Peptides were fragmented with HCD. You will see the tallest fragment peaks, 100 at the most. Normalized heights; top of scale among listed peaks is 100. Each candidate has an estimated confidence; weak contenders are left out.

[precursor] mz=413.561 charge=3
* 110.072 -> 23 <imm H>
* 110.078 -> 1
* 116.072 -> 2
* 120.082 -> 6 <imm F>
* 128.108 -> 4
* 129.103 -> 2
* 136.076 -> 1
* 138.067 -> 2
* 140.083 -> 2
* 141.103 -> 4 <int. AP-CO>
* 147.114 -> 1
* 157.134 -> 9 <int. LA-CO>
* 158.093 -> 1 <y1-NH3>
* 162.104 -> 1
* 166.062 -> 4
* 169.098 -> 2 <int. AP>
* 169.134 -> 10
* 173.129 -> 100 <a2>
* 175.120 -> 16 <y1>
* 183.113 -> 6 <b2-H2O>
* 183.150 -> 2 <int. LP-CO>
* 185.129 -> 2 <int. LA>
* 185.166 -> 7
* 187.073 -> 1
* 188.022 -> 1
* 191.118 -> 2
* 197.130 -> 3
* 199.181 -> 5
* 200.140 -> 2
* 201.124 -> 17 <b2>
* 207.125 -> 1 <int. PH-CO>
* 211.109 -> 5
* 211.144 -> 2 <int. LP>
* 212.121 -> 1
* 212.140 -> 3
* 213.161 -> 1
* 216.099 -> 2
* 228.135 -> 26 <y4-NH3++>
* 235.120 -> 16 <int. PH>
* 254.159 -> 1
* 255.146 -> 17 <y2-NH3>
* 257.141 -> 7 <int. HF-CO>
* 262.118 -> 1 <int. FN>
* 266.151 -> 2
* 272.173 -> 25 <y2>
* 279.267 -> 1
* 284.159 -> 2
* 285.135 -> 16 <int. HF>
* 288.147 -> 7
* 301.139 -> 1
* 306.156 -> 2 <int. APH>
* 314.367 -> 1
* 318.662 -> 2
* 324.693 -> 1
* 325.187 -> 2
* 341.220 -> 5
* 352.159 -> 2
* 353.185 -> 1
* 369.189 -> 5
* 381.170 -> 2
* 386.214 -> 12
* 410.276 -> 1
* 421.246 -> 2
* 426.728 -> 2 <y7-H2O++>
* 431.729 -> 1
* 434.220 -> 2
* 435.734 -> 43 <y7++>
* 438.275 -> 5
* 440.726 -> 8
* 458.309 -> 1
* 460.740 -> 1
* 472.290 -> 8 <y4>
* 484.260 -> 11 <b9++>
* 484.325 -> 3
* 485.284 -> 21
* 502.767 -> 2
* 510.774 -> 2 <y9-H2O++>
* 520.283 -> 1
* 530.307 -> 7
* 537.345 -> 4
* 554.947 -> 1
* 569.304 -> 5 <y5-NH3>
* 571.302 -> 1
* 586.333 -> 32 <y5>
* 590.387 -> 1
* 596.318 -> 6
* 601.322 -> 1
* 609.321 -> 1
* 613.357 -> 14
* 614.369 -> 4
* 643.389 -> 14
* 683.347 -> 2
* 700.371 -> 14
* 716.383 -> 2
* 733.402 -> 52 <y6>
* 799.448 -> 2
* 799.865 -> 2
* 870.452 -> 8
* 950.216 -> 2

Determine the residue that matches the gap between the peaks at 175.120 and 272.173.
Delta = 97.053; match: proline (P) (residue mass 97.053).

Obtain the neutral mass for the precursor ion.
M = (m/z − 1.00728) × 3 = 1237.661 Da.

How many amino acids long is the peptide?
It has 11 residues.

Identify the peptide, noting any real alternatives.
1) SLAPHFNSLPR (prob. 99%)

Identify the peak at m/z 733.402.
m/z 733.402 is identified as y6, representing the last 6 residues (FNSLPR), charge 1+.